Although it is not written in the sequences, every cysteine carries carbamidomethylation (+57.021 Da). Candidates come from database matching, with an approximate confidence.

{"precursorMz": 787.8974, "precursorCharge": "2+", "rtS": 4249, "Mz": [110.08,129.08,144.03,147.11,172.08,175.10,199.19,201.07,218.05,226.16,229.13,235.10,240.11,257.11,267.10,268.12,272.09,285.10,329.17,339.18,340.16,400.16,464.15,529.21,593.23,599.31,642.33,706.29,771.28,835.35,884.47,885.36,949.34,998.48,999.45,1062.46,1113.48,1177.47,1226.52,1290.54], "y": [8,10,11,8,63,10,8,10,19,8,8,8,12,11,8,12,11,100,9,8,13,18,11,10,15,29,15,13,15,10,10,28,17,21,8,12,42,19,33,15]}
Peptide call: NGIIDLNELEAAM[Oxidation]R, 99%
Mods: oxidation on M13; Precursor mass error: +2.1 ppm; Precursor neutral mass: 1573.780 Da; Residues the ladder does not order: N1-G2, A11-M13
Peak labels: 285.10 = b3, 172.08 = b2, 1177.47 = y10, 949.34 = y8, 1290.54 = y11, 593.23 = y5, 706.29 = y6, 268.12 = b3-NH3, 1062.46 = y9, 144.03 = a2, 257.11 = a3, 464.15 = y4, 835.35 = y7, 175.10 = y1, 267.10 = b3-H2O

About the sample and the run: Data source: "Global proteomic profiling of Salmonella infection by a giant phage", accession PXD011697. The sample derives from Salmonella phage SPN3US. The sample: material: cells; medium: M9CA medium with glucose. Proteolysis: trypsin. MS instrument: Orbitrap Fusion Lumos. The fragment scans are low resolution (about ±0.5 m/z).